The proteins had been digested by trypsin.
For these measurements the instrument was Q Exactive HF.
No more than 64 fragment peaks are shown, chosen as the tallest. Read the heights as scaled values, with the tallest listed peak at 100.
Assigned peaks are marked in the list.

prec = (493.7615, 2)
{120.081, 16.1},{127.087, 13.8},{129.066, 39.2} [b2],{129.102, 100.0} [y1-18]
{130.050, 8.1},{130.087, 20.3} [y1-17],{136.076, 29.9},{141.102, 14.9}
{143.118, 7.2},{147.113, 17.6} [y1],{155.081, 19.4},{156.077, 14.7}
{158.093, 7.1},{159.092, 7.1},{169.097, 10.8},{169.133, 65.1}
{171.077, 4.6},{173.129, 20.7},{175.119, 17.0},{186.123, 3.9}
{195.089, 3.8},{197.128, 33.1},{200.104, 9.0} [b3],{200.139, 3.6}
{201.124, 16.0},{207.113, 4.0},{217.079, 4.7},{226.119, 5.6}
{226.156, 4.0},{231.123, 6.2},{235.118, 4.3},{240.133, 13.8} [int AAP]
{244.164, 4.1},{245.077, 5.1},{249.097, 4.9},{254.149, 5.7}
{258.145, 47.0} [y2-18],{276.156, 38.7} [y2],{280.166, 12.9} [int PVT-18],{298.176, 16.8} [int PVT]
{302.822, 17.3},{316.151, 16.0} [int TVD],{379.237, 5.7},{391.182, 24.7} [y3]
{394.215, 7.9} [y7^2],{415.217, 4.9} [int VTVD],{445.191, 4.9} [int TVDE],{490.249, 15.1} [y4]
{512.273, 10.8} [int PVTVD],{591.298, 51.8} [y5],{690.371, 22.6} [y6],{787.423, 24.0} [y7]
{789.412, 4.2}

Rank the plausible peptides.
GAAPVTVDEK, 99%

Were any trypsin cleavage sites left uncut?
Missed sites: 0.

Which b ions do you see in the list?
b2 and b3.

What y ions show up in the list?
y1, y2, y3, y4, y5, y6 and y7.

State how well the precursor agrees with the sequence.
The mass error is +0.4 ppm, as the calculated m/z is 493.7613.